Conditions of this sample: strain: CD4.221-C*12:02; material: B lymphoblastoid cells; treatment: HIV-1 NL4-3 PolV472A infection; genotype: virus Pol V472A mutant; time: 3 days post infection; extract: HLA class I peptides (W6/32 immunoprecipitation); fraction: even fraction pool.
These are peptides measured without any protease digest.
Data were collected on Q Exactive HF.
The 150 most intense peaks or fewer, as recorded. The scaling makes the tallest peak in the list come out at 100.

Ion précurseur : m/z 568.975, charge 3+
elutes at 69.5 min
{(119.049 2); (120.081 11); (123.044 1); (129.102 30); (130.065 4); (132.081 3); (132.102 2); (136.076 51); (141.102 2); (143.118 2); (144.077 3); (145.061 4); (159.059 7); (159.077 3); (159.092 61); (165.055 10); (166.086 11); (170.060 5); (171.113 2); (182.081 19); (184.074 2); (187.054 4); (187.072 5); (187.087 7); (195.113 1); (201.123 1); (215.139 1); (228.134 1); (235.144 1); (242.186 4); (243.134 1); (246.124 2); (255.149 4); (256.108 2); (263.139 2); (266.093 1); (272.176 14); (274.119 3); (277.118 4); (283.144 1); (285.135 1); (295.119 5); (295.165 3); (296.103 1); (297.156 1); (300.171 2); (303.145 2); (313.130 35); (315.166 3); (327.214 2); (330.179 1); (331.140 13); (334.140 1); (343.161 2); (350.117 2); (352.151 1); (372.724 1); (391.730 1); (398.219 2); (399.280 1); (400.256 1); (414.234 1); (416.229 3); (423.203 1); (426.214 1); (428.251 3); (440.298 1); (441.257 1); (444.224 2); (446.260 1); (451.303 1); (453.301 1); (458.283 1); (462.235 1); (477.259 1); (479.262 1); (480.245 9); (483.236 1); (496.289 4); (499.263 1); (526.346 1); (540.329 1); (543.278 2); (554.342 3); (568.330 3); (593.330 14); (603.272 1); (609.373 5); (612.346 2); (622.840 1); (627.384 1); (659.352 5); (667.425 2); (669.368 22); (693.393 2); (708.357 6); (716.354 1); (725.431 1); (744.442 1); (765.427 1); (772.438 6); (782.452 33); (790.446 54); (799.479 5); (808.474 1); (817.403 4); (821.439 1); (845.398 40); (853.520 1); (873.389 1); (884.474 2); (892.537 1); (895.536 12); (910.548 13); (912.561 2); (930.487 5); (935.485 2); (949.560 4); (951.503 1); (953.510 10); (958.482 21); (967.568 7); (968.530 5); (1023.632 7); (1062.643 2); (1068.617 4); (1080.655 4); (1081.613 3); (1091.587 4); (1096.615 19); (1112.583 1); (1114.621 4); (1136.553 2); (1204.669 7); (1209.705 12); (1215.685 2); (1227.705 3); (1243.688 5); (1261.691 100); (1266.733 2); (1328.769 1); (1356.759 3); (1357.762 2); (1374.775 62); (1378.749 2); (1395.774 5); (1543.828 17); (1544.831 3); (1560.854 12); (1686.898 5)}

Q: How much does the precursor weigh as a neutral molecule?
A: 1703.903 Da, i.e. (m/z − 1.00728) × 3.

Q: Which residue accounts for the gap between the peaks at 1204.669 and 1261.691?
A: Gap: 57.022 | Match: glycine (G) | Residue mass: 57.021

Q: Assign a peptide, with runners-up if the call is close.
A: GSWIGLRNLDLKGEF
Match probability: 99%
Other candidates: none

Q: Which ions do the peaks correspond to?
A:
y_11: 1261.691
y_12: 1374.775
imm. W: 159.092
b_3-H2O: 313.130
y_13-NH3: 1543.828
int(WI-CO): 272.176
y_5: 593.330
b_3: 331.140
y_13: 1560.854
imm. F: 120.081
y_1: 166.086
y_4: 480.245
y_10: 1204.669
y_6: 708.357
int(GE): 187.072
y_11-H2O: 1243.688
y_9: 1091.587
b_2: 145.061
y_2-H2O: 277.118
int(LK): 242.186
y_13-NH3 iso1: 1544.831
int(KGE): 315.166
int(SW): 274.119
int(GE-CO): 159.077
a_4: 416.229
int(LKGE): 428.251
y_12-H2O: 1356.759
b_8: 884.474
int(SW-CO): 246.124
int(WI): 300.171
int(SW-H2O): 256.108
int(IG-CO): 143.118
b_4: 444.224
y_8: 935.485
y_12-H2O iso1: 1357.762
int(IG): 171.113
int(NLD): 343.161
a_3: 303.145
int(GLR): 327.214
y_3: 352.151
int(GLRN): 441.257
y_3-H2O: 334.140
y_7: 821.439
b_4-H2O: 426.214
int(NL): 228.134
y_4-H2O: 462.235
y_11-NH3(2+): 622.840
int(IGLR): 440.298
int(KGE-H2O): 297.156
int(RNLD): 499.263
b_10: 1112.583
b_5-H2O: 483.236
int(DLKG): 414.234

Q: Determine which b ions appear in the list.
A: b2, b3, b4, b8 and b10.